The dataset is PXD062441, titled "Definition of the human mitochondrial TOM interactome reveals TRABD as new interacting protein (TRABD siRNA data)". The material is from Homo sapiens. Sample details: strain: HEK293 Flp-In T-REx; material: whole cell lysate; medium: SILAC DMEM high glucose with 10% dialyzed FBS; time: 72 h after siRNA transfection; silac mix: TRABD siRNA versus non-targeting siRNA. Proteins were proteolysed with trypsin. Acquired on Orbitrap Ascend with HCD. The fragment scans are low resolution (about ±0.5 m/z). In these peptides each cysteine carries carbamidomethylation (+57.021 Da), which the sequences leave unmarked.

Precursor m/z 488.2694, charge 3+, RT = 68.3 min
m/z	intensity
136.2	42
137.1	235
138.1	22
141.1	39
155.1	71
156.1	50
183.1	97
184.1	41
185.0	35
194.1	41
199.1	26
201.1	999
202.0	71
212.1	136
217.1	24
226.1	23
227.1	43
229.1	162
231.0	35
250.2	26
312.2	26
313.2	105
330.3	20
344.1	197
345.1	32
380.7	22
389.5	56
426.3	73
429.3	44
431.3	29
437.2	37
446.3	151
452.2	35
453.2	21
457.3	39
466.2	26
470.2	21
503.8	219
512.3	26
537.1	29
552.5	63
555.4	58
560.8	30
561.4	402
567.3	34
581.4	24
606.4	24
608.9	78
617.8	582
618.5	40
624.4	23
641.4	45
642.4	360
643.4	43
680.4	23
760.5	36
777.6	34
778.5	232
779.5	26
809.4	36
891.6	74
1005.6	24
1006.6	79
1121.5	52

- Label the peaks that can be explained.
  y1+ at 155.1, y2+ at 212.1, y3+ at 313.2, y4+ at 426.3, y5+ at 555.4, y6+ at 642.4, y7+ at 778.5, y8+ at 891.6, y9+ at 1006.6, y9++ at 503.8, y10+ at 1121.5, y10++ at 561.4, y11++ at 617.8, b2+ at 229.1, b4+ at 457.3, y1-H2O+ at 137.1, y6-H2O+ at 624.4, y7-H2O+ at 760.5, a2+ at 201.1, a4+ at 429.3, y6+ M+1 at 643.4, y7+ M+1 at 779.5

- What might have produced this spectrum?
  DLLDDLK(+8)SELTGK(+8) (near certain)

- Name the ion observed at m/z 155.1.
  Ion y1+ is the peak at m/z 155.1: the last residue (K), charge 1+.

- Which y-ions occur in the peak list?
  y1, y2, y3, y4, y5, y6, y7, y8, y9, y10 and y11.

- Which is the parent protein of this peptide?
  Annexin A5 (ANXA5, P08758), residues 64 to 76.